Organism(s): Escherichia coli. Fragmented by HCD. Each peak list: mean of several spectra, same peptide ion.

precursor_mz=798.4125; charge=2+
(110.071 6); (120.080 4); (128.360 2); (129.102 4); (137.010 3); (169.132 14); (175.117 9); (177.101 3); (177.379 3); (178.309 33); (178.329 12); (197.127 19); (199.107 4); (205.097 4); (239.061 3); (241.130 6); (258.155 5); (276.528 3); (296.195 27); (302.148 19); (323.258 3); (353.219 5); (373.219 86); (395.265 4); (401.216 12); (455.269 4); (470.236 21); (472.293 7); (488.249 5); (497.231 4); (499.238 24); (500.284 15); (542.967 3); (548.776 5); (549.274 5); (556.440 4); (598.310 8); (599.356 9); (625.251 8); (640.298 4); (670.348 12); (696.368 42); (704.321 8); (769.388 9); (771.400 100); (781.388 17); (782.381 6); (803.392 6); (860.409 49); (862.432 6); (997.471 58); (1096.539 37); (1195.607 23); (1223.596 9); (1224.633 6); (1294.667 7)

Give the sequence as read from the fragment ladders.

The precursor has m/z 798.4125 and charge 2+, which gives a neutral mass of 1594.810 Da.

Series: y; read from: C-terminus; start: water plus a proton (19.018):
y1 175.117: +156.099 = R
y3 373.219: +198.102 = a gap that may be P + T (this step gives no order)
y4 488.249: +115.030 = D
y6 704.321: +216.072 = a gap that may be D + T, or E + S (this step gives no order)
y7 803.392: +99.071 = V
y8 860.409: +57.017 = G
y9 997.471: +137.062 = H
y10 1096.539: +99.068 = V
y11 1195.607: +99.068 = V
y12 1294.667: +99.060 = V
Last y ion to MH+: 301.15 = a gap that this step does not resolve

We read the b series from the N-terminus, starting from a proton (1.007):
b2 205.097: +204.090 = a gap that may be F + G (this step gives no order)
b3 302.148: +97.051 = P
b4 401.216: +99.068 = V
b5 500.284: +99.068 = V
b6 599.356: +99.072 = V
b 1223.596: +624.240 = a gap that this step does not resolve
From the last b ion to the whole peptide (MH+, less water): 354.21 = a gap that this step does not resolve

Reading, N- to C-terminus: [204.090 Da]PVVVHGV[216.072 Da]D[198.102 Da]R (unresolved stretches are given as masses).

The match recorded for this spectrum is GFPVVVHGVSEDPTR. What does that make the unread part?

GF accounts for the 204.090 gap (calc. 204.090).
SE accounts for the 216.072 gap (calc. 216.075).
PT accounts for the 198.102 gap (calc. 198.100).
Whole peptide: calculated 1594.810 Da, measured 1594.810.

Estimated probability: 99%
Fragment assignments: y1 (175.117); y3 (373.219); y4 (488.249); y6 (704.321); y7 (803.392); y8 (860.409); y9 (997.471); y9^2+ (499.238); y10 (1096.539); y10^2+ (548.776); y11 (1195.607); y11^2+ (598.310); y12 (1294.667); y13^2+ (696.368); b2 (205.097); b3 (302.148); b4 (401.216); b5 (500.284); b6 (599.356); b12 (1223.596); y2-H2O (258.155); y4-H2O (470.236); a2 (177.101); a5 (472.293); int PV-CO (169.132); int PV (197.127); int PT (199.107); int PVV (296.195); int PVVV (395.265); immonium H (110.071); immonium F (120.080); y10^2+ M+1 (549.274)